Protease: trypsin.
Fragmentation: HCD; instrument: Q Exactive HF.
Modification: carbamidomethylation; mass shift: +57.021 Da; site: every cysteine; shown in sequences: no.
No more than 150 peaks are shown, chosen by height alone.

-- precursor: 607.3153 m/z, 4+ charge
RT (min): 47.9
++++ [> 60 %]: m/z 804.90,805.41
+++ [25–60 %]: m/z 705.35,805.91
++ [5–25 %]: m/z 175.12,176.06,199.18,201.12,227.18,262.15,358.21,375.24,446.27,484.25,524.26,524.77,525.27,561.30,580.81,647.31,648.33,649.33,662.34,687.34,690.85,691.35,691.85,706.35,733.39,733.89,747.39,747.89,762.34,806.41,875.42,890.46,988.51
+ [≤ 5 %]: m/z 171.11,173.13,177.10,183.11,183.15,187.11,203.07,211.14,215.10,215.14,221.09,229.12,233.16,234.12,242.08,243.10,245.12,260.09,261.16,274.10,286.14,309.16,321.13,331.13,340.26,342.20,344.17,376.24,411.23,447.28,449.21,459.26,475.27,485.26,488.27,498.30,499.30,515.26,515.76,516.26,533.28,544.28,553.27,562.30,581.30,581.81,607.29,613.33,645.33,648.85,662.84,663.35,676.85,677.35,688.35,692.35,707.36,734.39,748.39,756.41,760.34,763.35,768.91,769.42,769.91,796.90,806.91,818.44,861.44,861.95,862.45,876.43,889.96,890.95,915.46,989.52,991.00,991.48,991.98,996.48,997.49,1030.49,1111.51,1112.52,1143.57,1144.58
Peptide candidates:
  LLRDDRYDIYGLDIGSDAISR [99%]
Theoretical neutral mass: 2425.2238 Da; Precursor mass error: +3.4 ppm; Bond coverage: 16 of 20; Neutral mass: 2425.232 Da
Labelled peaks:
* 175.12 = y1
* 262.15 = y2
* 375.24 = y3
* 446.27 = y4
* 561.30 = y5
* 648.33 = y6
* 705.35 = y7
* 818.44 = y8
* 227.18 = b2
* 498.30 = b4
* 613.33 = b5
* 524.26 = b8^2+
* 580.81 = b9^2+
* 662.34 = b10^2+
* 690.85 = b11^2+
* 747.39 = b12^2+
* 804.90 = b13^2+
* 861.44 = b14^2+
* 889.96 = b15^2+
* 991.00 = b17^2+
* 245.12 = y2-17
* 358.21 = y3-17
* 544.28 = y5-17
* 687.34 = y7-18
* 344.17 = y7-18^2+
* 915.46 = b7-17
* 1030.49 = b8-17
* 515.26 = b8-18^2+
* 515.76 = b8-17^2+
* 1143.57 = b9-17
* 199.18 = a2
* 171.11 = internal GL
* 173.13 = internal IS-28
* 183.11 = internal IS-18
* 201.12 = internal IS
* 203.07 = internal SD
* 221.09 = internal YG
* 229.12 = internal DI
* 242.08 = internal GSD-18
* 260.09 = internal GSD
* 274.10 = internal SDA
* 286.14 = internal GLD
* 331.13 = internal GSDA
* 342.20 = internal LDI
* 449.21 = internal DIYG
* 376.24 = y3 isotope
* 447.28 = y4 isotope
* 499.30 = b4 isotope
* 516.26 = b8-17^2+ isotope
* 524.77 = b8^2+ isotope
* 525.27 = b8^2+ 2nd isotope
* 562.30 = y5 isotope
* 581.30 = b9^2+ isotope
* 581.81 = b9^2+ 2nd isotope
* 649.33 = y6 isotope
* 662.84 = b10^2+ isotope
* 688.35 = y7-18 isotope
* 691.35 = b11^2+ isotope
* 691.85 = b11^2+ 2nd isotope
* 692.35 = b11^2+ 3rd isotope
* 706.35 = y7 isotope
* 707.36 = y7 2nd isotope
* 747.89 = b12^2+ isotope
* 748.39 = b12^2+ 2nd isotope
* 805.41 = b13^2+ isotope
* 805.91 = b13^2+ 2nd isotope
* 806.41 = b13^2+ 3rd isotope
* 861.95 = b14^2+ isotope
* 862.45 = b14^2+ 2nd isotope
* 890.46 = b15^2+ isotope